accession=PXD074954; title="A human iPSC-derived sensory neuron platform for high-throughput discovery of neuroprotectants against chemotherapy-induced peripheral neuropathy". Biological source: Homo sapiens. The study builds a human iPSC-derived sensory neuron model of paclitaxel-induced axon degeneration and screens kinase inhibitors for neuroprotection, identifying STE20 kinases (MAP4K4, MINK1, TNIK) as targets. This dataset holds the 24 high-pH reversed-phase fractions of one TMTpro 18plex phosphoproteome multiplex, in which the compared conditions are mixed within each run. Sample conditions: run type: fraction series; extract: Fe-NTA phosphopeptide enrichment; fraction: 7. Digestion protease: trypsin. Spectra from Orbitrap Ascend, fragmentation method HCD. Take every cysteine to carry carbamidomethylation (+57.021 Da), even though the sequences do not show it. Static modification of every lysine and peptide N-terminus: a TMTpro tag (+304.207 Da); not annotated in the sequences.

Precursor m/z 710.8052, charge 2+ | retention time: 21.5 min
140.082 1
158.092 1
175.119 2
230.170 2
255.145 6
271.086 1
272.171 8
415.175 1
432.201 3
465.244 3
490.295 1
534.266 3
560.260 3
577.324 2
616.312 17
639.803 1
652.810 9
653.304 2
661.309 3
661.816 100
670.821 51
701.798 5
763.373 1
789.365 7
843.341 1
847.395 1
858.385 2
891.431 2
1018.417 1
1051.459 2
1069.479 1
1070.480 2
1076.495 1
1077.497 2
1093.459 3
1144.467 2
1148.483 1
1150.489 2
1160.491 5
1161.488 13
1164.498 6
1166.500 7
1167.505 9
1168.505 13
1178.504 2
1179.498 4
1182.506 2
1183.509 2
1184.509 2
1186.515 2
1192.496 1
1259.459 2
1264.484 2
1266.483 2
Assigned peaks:
175.119  y1
272.171  y2
432.201  y3
560.260  y4
661.309  y5
789.365  y6
465.244  b1
158.092  y1-NH3
255.145  y2-NH3
415.175  y3-NH3
858.385  y7-H3PO4
534.266  b2-H3PO4
763.373  b4-H3PO4
843.341  b4-H2O
891.431  b5-H3PO4
1051.459  b6-H3PO4
661.816  prec-H3PO4++
701.798  prec-H2O++
Putative peptide: CS(ph)QTQCPR (0.99)
PTMs: phosphorylation on S2; Mass error: -0.2 ppm; Explained intensity: 46%; Bond coverage: 7 of 7; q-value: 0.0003; Source protein: Protein PML (PML, P29590); Residues: 479-486; Order not fixed by the main ion series: none